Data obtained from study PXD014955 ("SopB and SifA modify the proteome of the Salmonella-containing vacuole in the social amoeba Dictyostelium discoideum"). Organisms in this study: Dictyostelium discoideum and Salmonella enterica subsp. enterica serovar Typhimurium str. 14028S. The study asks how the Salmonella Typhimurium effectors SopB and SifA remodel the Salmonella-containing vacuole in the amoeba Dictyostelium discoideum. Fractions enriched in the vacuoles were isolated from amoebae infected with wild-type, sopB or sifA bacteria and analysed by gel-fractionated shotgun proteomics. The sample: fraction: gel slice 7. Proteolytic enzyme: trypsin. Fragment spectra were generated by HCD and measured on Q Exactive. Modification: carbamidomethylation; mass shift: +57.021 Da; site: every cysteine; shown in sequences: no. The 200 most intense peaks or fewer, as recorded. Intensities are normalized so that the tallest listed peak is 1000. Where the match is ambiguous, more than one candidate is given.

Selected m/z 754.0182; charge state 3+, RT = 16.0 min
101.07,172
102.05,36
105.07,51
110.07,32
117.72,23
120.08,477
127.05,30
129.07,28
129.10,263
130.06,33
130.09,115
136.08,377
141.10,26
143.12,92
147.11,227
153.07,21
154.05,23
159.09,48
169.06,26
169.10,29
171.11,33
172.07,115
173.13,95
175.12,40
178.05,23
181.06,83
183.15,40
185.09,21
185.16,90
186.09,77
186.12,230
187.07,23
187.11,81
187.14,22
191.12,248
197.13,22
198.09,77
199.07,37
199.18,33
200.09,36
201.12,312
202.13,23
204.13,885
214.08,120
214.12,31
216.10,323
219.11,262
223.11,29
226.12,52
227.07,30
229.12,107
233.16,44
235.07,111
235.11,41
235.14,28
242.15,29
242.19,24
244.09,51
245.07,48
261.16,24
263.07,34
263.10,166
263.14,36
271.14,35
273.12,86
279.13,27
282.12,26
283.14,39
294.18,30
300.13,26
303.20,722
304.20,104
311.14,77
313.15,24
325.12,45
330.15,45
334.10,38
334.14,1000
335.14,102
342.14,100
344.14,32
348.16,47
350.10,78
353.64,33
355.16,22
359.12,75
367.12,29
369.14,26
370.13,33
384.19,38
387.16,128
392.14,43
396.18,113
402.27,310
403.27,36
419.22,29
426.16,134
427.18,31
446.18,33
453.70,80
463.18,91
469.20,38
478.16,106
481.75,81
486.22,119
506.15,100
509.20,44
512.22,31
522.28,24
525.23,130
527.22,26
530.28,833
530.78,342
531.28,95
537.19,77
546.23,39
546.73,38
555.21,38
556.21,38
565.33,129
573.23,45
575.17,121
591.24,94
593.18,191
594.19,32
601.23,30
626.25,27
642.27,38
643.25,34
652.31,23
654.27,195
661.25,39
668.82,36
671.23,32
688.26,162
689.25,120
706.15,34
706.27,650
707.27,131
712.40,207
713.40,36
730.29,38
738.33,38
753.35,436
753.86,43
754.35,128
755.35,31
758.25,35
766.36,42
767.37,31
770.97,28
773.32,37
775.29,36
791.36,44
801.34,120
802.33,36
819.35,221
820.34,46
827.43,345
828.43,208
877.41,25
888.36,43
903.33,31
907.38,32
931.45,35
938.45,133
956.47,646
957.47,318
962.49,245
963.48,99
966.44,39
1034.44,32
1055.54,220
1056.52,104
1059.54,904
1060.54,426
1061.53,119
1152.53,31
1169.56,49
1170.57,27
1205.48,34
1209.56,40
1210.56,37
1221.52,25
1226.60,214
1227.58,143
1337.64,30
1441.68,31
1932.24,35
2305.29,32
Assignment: ISM(+15.99)DQDISQGNVEDFYVVGK 99%
Modifications: oxidation on M3
Formula: C97H150N24O36S
Calculated monoisotopic mass: 2259.0365 Da
Mass error: -1.7 ppm
Bonds covered: 16 of 19
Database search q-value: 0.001
Species: Dictyostelium discoideum
Neutral mass: 2259.033 Da
Fragment ions: y2 at 204.13, y3 at 303.20, b6 at 706.27, y8 at 956.47, imm F at 120.08, imm Y at 136.08, y7 at 827.43, internal SQ at 216.10, y8 iso1 at 957.47, b2 at 201.12, y4 at 402.27, y1-H2O at 129.10, y2-H2O at 186.12, y1 at 147.11, b7 at 819.35, y9 at 1055.54, y11 at 1226.60, y7 iso1 at 828.43, y6 at 712.40, imm Q at 101.07, internal DF at 263.10, b6-H2O at 688.26, internal DFY at 426.16, y8-H2O at 938.45, b6 iso1 at 707.27, internal DFYV at 525.23, y5 at 565.33, internal SQGN at 387.16, b7-H2O at 801.34, y1-NH3 at 130.09, internal GN at 172.07, internal SM(+15.99) at 235.07, internal DI at 229.12, internal SM(+15.99)DQ at 478.16, y3 iso1 at 304.20, internal M(+15.99)DQD at 506.15, a2 at 173.13, b5 at 591.24, b4 at 463.18, internal SQG at 273.12, y2-NH3 at 187.11, internal SM(+15.99)D at 350.10, internal FY at 311.14, internal QG at 186.09, internal SQ-H2O at 198.09, internal DQD at 359.12, internal DQ at 244.09, internal ED at 245.07, b3 at 348.16, b3-H2O at 330.15, b5-H2O at 573.23, a7 at 791.36, internal EDF at 392.14, b8-H2O at 888.36, internal DF-CO at 235.11, y11-NH3 at 1209.56, internal FY-CO at 283.14, b6-CH4SO at 642.27, internal EDFY at 555.21, y11-NH3 iso1 at 1210.56, internal YV at 263.14, y4 iso1 at 403.27, y6 iso1 at 713.40, imm E at 102.05, b7-NH3 at 802.33, internal GNV at 271.14, internal VED at 344.14, b9 at 1034.44, b7-CH4SO at 755.35, y13 at 1441.68, internal NV at 214.12, internal ED-H2O at 227.07, y12-NH3 at 1337.64, internal YVVG at 419.22, internal YV-CO at 235.14, internal QGN at 300.13, b2 iso1 at 202.13